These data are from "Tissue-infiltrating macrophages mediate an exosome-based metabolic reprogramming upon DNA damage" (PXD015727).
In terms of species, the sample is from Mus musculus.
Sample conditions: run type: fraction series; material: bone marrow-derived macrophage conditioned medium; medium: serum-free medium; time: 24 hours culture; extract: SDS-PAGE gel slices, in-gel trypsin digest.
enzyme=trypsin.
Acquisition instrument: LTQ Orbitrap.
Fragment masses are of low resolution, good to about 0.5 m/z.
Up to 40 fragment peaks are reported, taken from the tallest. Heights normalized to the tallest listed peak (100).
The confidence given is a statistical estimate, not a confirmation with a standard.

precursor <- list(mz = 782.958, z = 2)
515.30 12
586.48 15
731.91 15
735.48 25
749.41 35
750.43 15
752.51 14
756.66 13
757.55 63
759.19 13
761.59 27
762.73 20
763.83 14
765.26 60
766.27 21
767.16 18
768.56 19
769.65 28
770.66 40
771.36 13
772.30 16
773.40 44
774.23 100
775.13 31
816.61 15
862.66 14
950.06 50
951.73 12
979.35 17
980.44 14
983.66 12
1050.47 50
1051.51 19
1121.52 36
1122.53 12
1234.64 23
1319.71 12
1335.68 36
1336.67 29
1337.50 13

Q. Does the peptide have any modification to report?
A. No modifications to list.

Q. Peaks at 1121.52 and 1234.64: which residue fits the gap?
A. A gap of 113.12 fits leucine or isoleucine (L/I), residue mass 113.08.

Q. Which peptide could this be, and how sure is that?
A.
1. TKTLATSLYNLLAR, 99%

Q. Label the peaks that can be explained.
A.
ion	m/z
y6	749.41
y9	1050.47
y10	1121.52
y11	1234.64
y12	1335.68
b5	515.30
b9	979.35
b12	1319.71
prec-H2O²⁺	774.23
y6 M+1	750.43
y9 M+1	1051.51
y10 M+1	1122.53
y12 M+1	1336.67

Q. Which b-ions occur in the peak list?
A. b5, b9 and b12.